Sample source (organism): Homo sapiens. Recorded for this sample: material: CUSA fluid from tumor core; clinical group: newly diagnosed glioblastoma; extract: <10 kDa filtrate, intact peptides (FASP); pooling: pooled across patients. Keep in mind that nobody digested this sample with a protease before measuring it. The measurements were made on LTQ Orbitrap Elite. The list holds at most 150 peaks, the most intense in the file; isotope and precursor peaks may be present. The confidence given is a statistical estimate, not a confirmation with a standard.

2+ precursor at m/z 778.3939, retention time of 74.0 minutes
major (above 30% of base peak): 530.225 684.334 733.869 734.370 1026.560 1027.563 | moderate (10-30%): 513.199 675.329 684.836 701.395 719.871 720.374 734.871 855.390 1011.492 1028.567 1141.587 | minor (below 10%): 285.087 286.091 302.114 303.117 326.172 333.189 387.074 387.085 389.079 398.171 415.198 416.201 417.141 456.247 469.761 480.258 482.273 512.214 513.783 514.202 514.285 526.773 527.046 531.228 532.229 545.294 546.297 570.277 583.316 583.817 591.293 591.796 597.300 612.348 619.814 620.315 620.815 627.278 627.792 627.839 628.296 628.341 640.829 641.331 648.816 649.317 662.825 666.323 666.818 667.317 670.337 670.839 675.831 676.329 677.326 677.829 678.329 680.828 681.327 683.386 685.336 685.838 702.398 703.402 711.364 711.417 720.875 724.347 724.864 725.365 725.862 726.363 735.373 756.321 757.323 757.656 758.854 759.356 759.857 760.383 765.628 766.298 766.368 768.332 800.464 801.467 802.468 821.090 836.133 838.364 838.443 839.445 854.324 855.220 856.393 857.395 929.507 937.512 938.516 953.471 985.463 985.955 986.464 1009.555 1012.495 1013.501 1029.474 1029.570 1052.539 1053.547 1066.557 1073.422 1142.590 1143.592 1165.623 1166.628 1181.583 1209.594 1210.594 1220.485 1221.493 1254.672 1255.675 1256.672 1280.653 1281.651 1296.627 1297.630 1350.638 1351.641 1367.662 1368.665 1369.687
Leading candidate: WDLDPEVRPTSAVA [0.99]
PTMs: none | Elemental formula: C69H106N18O23 | Monoisotopic mass: 1554.7678 Da | Precursor mass error: +3.5 ppm | Bond coverage: 12 of 13 | Source protein: Apolipoprotein C-III (APOC3, P02656) | Position in protein: 85-98 | Taxon: Homo sapiens | Measured neutral mass: 1554.773 Da | Residues whose order the peaks leave open: P9-T10
Labelled peaks:
mz,ion
302.114,b2
303.117,b2 13C
326.172,internal LDP
415.198,b3
416.201,b3 13C
456.247,y9-H2O²⁺
482.273,internal PEVR
512.214,b4-H2O
513.783,y10²⁺
514.285,y10²⁺ 13C
530.225,b4
531.228,b4 13C
532.229,b4 13C2
545.294,y6
546.297,y6 13C
627.278,b5
627.839,y12²⁺
628.341,y12²⁺ 13C
648.816,b11²⁺
649.317,b11²⁺ 13C
675.329,b12-H2O²⁺
675.831,b12-H2O²⁺ 13C
676.329,b12-H2O²⁺ 13C2
683.386,y7-H2O
684.334,b12²⁺
684.836,b12²⁺ 13C
685.336,b12²⁺ 13C2
685.838,b12²⁺ 13C3
701.395,y7
702.398,y7 13C
703.402,y7 13C2
724.864,b13-H2O²⁺
725.365,b13-H2O²⁺ 13C
725.862,b13-H2O²⁺ 13C2
726.363,b13-H2O²⁺ 13C3
733.869,b13²⁺
734.370,b13²⁺ 13C
734.871,b13²⁺ 13C2
735.373,b13²⁺ 13C3
756.321,b6
757.323,b6 13C
800.464,y8
801.467,y8 13C
802.468,y8 13C2
855.390,b7
856.393,b7 13C
857.395,b7 13C2
929.507,y9
1011.492,b8
1012.495,b8 13C
1013.501,b8 13C2
1026.560,y10
1027.563,y10 13C
1028.567,y10 13C2
1029.570,y10 13C3
1141.587,y11
1142.590,y11 13C
1143.592,y11 13C2
1209.594,b10
1210.594,b10 13C
1254.672,y12
1255.675,y12 13C
1256.672,y12 13C2
1296.627,b11
1297.630,b11 13C
1350.638,b12-NH3
1351.641,b12-NH3 13C
1367.662,b12
1368.665,b12 13C
1369.687,y13